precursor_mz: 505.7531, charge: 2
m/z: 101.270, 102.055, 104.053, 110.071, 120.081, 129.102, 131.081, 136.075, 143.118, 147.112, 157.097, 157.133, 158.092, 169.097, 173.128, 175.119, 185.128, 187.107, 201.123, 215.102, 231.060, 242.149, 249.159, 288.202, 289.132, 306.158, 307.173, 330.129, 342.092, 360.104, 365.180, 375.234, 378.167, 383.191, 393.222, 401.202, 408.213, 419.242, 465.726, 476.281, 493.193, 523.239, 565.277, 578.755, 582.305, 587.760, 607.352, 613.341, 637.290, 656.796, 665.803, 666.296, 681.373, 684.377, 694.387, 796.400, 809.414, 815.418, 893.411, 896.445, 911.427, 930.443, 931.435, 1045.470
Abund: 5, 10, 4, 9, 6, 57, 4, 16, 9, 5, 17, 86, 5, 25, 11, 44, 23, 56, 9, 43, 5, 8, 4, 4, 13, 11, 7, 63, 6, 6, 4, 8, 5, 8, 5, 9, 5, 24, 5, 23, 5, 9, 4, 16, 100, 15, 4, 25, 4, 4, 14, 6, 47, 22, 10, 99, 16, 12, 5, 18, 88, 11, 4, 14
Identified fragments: 175.119: y1, 306.158: y2, 419.242: y3, 582.305: y4, 681.373: y5, 796.400: y6, 911.427: y7, 215.102: b2, 330.129: b3, 158.092: y1-NH3, 289.132: y2-NH3, 565.277: y4-NH3, 893.411: y7-H2O, 187.107: a2, 231.060: int(DD), 378.167: int(DVY), 493.193: int(DDVY), 104.053: Imm-M, 136.075: Imm-Y
Peptide call: VDDVYIMR
Conf.: 99%
PTMs: none
Calculated mass: 1009.4903 Da
Mass error: +1.4 ppm
Share of listed intensity explained: 52%
Backbone bonds with an ion: 7 of 7
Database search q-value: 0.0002
Order not fixed by the main ion series: none
Probable second peptide in the scan: LSDSTIFAR [z=2] - 201.123: b2, 393.222: y3, 607.352: y5, 694.387: y6, 809.414: y7, 896.445: y8

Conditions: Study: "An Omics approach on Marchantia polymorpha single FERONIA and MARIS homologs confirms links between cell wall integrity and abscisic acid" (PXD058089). Sample: Marchantia polymorpha. Enzyme: trypsin. Peptides were fragmented with HCD and the spectra were recorded on Q Exactive Plus.